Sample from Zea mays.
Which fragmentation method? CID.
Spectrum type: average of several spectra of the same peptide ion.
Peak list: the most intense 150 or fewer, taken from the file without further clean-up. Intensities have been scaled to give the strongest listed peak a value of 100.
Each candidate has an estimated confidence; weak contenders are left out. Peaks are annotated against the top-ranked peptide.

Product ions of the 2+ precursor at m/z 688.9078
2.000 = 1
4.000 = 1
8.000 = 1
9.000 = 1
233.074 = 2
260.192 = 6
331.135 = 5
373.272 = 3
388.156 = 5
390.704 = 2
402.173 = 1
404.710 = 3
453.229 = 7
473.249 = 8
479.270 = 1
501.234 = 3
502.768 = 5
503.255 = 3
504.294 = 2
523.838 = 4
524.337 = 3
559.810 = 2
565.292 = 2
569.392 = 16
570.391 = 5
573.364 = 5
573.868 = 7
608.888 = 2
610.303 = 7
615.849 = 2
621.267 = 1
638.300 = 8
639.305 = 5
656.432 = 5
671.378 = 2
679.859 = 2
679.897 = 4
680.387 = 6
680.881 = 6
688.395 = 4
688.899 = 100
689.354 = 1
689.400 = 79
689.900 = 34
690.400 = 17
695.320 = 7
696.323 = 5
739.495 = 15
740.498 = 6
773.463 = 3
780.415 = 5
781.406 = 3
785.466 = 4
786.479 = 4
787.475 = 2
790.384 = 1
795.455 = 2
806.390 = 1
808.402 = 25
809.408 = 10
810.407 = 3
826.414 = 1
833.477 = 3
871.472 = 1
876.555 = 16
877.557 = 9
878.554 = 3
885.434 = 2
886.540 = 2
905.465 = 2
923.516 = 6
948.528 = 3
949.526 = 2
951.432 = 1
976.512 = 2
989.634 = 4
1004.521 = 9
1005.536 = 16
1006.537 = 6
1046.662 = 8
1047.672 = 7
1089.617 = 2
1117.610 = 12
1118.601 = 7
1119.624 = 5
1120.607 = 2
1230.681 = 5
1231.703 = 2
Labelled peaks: 260.192: y2 +LK | 373.272: y3 +L | 569.392: y5 +PV | 739.495: y7 +GI | 876.555: y8 +H | 989.634: y9 +L | 1046.662: y10 +G | 523.838: y10 2+ | 573.364: y11 2+ +V | 608.888: y12 2+ +A | 331.135: b3 +C[+57.0215]AV | 388.156: b4 +G | 501.234: b5 +L | 638.300: b6 +H | 695.320: b7 +G | 808.402: b8 +I | 404.710: b8 2+ | 905.465: b9 +P | 453.229: b9 2+ | 1004.521: b10 +V | 502.768: b10 2+ | 1117.610: b11 +L | 1230.681: b12 +L | 615.849: b12 2+ | 790.384: b8-H2O | 473.249: a5 | 610.303: a6 | 780.415: a8 | 1089.617: a11 | 679.897: precursor-H2O 2+ | 680.387: precursor-NH3 2+ | 688.899: precursor 2+ | 524.337: y10 2+ iso1 | 570.391: y5 iso1 | 573.868: y11 2+ iso1 | 639.305: b6 iso1 | 680.881: precursor-NH3 2+ iso1 | 689.400: precursor 2+ iso1 | 689.900: precursor 2+ iso2 | 690.400: precursor 2+ iso3 | 696.323: b7 iso1 | 740.498: y7 iso1 | 781.406: a8 iso1 | 809.408: b8 iso1 | 810.407: b8 iso2 | 877.557: y8 iso1 | 878.554: y8 iso2 | 1047.672: y10 iso1 | 1118.601: b11 iso1 | 1231.703: b12 iso1
Suggested sequence: C[+57.0215]AVGLHGIPVLLK (99%)
Mods: carbamidomethylation on C1
Intensity explained: 84%
Cleavages seen: 12 of 12
Residues the ladder does not order: none